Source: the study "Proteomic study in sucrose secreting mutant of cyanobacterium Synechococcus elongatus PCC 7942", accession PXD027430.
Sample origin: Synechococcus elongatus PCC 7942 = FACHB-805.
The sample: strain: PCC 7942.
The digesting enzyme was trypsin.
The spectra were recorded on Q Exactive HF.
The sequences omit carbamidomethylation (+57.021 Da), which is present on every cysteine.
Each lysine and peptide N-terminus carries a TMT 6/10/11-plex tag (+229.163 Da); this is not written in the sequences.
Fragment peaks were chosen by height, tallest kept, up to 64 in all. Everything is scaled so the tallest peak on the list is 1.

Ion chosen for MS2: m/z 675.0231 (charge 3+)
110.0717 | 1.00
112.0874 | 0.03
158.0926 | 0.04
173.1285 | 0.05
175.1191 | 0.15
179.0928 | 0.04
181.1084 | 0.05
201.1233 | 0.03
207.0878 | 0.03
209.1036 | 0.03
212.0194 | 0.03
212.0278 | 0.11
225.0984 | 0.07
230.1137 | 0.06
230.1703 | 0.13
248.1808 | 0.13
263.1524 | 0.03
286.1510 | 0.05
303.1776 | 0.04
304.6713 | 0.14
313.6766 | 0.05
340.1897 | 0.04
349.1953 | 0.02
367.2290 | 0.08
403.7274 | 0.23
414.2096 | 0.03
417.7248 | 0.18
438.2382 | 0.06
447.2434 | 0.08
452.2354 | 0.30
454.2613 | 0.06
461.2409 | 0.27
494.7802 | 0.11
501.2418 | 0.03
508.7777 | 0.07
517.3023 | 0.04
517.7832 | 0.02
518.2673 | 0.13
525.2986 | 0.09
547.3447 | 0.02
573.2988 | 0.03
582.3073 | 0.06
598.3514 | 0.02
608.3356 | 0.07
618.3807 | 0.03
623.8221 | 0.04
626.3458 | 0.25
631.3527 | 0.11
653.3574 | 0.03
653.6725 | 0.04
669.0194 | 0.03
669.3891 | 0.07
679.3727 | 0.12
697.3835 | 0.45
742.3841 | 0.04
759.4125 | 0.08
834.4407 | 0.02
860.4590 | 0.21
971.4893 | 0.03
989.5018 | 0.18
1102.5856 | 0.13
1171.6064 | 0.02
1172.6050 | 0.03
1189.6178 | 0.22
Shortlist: {"HSATAHSLETQISQQR": "very strong"}
Chemical formula: C81[13C]4H140N27[15N]O29 | Backbone bonds with an ion: 14 of 15 | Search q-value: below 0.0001 | Measured neutral mass: 2022.047 Da | Residues the ladder does not order: S13-Q14
Matched peaks: 110.0717 -> H immonium; 112.0874 -> R-NH3 immonium; 158.0926 -> y1-NH3; 173.1285 -> int. SL-CO; 175.1191 -> y1; 181.1084 -> int. AH-CO; 201.1233 -> int. SL; 207.0878 -> int. HS-H2O; 209.1036 -> int. AH; 225.0984 -> int. HS; 230.1137 -> int. TQ; 230.1703 -> whole tag; 263.1524 -> b3++; 286.1510 -> y2-NH3; 303.1776 -> y2; 304.6713 -> b4-H2O++; 313.6766 -> b4++; 340.1897 -> b5-H2O++; 349.1953 -> b5++; 367.2290 -> b1; 414.2096 -> y3-NH3; 417.7248 -> b6++; 452.2354 -> b7-H2O++; 454.2613 -> b2; 461.2409 -> b7++; 501.2418 -> y4-NH3; 508.7777 -> b8-H2O++; 517.7832 -> b8++; 518.2673 -> y4; 525.2986 -> b3; 573.2988 -> b9-H2O++; 582.3073 -> b9++; 598.3514 -> a4; 608.3356 -> b4-H2O; 623.8221 -> b10-H2O++; 626.3458 -> b4; 631.3527 -> y5; 669.0194 -> precursor-H2O+++; 669.3891 -> a5; 679.3727 -> b5-H2O; 697.3835 -> b5; 742.3841 -> y6-NH3; 759.4125 -> y6; 834.4407 -> b6; 860.4590 -> y7; 971.4893 -> y8-H2O; 989.5018 -> y8; 1102.5856 -> y9; 1171.6064 -> y10-H2O; 1172.6050 -> y10-H2O M+1; 1189.6178 -> y10